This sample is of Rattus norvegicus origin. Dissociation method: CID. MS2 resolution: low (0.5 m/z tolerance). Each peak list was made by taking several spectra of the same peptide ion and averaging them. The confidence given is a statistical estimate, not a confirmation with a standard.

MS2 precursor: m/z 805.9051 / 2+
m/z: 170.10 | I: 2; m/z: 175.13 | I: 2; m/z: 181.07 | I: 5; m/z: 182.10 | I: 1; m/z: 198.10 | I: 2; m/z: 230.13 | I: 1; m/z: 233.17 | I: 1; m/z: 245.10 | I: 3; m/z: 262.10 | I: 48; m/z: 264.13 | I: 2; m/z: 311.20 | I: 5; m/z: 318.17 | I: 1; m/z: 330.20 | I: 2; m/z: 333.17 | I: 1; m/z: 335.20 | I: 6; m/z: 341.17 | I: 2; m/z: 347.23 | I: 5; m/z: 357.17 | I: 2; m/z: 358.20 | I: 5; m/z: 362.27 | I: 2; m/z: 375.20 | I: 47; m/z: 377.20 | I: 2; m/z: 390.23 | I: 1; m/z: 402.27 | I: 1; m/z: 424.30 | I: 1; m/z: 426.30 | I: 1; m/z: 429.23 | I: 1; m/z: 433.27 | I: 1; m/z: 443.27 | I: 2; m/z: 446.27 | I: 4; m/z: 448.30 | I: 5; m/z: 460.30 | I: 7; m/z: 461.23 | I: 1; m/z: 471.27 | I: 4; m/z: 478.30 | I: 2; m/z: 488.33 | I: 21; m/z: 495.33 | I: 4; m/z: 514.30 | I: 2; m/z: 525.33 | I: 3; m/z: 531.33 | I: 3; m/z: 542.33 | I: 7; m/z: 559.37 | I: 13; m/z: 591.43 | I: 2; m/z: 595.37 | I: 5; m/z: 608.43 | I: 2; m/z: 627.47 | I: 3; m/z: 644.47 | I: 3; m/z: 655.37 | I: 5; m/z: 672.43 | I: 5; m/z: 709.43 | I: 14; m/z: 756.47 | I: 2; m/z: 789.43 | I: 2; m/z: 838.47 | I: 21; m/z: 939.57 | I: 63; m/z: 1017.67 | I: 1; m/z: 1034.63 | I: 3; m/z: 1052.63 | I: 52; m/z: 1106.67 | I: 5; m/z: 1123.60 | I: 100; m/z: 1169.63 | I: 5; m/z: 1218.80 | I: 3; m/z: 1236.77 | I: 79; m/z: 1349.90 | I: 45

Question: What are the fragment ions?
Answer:
175.13	y1
245.10	b2-NH3
262.10	b2
335.20	y2
347.23	a3
357.17	b3-H2O
358.20	b3-NH3
375.20	b3
448.30	y3
460.30	a4
471.27	b4-NH3
488.33	b4
531.33	a5
542.33	b5-NH3
559.37	b5
595.37	y4
644.47	a6
655.37	b6-NH3
672.43	b6
709.43	y5
756.47	b7-NH3
838.47	y6
939.57	y7
1034.63	y8-H2O
1052.63	y8
1106.67	y9-NH3
1123.60	y9
1218.80	y10-H2O
1236.77	y10
1349.90	y11

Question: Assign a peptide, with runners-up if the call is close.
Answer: NM(+15.99)IIALTENFLC(+57.02)R
Chance of being right: 0.99
Runners-up: none in contention

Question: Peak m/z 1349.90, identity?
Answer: m/z 1349.90 corresponds to y11, i.e. the last 11 residues (IIALTENFLCR), charge 1+.

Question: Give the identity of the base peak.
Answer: The signal at m/z 1123.60 corresponds to y9, namely the last 9 residues (ALTENFLCR), charge 1+.